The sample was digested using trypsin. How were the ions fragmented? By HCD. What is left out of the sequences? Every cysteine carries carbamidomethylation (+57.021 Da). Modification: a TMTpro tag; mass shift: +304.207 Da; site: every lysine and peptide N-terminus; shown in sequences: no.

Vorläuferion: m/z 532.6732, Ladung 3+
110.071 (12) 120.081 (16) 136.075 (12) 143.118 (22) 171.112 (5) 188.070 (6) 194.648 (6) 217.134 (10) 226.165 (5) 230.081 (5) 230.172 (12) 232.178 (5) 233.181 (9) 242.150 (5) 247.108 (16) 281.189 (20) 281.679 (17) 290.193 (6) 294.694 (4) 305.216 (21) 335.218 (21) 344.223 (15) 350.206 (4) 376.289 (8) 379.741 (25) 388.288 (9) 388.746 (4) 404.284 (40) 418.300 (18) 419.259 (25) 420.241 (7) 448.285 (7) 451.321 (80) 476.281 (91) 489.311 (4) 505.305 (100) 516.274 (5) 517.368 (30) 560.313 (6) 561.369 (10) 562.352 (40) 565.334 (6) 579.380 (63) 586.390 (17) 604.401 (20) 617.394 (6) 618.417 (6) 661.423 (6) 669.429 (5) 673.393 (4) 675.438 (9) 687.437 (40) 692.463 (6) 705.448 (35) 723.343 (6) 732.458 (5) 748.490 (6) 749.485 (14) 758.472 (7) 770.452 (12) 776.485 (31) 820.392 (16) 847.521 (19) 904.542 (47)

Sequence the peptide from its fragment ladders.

A precursor at m/z 532.6732 with charge 3+ means a neutral mass of 1594.998 Da.

The y ions, taken from the C-terminus, build up from water plus a proton (19.018):
y1 451.321: +432.303 = K(+304.21)
y2 579.380: +128.059 = Q
y3 692.463: +113.083 = L/I
y4 749.485: +57.022 = G
Last y -> MH+ (whole peptide): 846.52 = a gap that this step does not resolve

b ions read from the N-terminal end; the starting point is a proton (1.007):
b1 404.284: +403.277 = V with the terminal +304.21
b2 517.368: +113.084 = L/I
b3 604.401: +87.033 = S
b4 705.448: +101.047 = T
b5 776.485: +71.037 = A
b6 847.521: +71.036 = A
b7 904.542: +57.021 = G
From: last b ion; to: whole peptide (MH+ - H2O); difference: 673.45 = a gap that this step does not resolve

Calculated mass 1594.990 Da; matched peptide VLSTAAGIQK. The ladders do not distinguish L from I.

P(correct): 99%
Ions assigned:
m/z 143.118: internal-GI-CO
m/z 171.112: internal-GI
m/z 226.165: y1++
m/z 242.150: internal-IQ
m/z 281.679: y2-NH3++
m/z 290.193: y2++
m/z 305.216: intact tag
m/z 376.289: a1
m/z 404.284: b1
m/z 451.321: y1
m/z 517.368: b2
m/z 561.369: y2-H2O
m/z 562.352: y2-NH3
m/z 579.380: y2
m/z 586.390: b3-H2O
m/z 604.401: b3
m/z 675.438: y3-NH3
m/z 687.437: b4-H2O
m/z 692.463: y3
m/z 705.448: b4
m/z 732.458: y4-NH3
m/z 748.490: a5
m/z 749.485: y4
m/z 758.472: b5-H2O
m/z 776.485: b5
m/z 847.521: b6
m/z 904.542: b7